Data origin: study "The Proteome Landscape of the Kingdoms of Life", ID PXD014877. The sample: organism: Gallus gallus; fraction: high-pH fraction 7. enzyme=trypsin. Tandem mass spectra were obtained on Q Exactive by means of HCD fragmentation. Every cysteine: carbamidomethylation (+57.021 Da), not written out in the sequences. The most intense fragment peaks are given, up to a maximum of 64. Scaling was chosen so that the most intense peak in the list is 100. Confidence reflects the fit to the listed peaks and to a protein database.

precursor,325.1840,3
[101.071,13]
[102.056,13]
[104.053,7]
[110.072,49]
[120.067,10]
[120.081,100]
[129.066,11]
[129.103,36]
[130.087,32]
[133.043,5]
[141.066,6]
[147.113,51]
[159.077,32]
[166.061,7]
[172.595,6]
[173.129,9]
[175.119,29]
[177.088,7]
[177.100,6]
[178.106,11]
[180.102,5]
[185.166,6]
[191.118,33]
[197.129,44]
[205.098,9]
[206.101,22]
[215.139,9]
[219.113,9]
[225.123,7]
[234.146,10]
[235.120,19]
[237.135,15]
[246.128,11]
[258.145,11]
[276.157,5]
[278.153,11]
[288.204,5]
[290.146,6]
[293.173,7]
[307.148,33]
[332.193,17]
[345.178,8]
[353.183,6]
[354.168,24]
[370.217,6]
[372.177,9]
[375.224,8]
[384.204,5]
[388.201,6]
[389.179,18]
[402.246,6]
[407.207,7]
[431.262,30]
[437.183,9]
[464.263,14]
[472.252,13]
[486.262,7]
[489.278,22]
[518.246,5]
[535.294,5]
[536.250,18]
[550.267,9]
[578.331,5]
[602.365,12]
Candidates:
* HPHLSNLR (confident, 99%)
Chemical formula: C42H68N16O11
Theoretical neutral mass: 972.5253 Da
Backbone bonds with an ion: 6 of 7
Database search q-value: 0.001
Residues whose order the peaks leave open: H1-P2
Marked peaks: 110.072 imm(H); 175.119 y1; 235.120 b2; 288.204 y2; 293.173 y5-NH3++; 354.168 b3-H2O; 370.217 y6++; 372.177 b3; 402.246 y3; 472.252 y4-NH3; 489.278 y4; 602.365 y5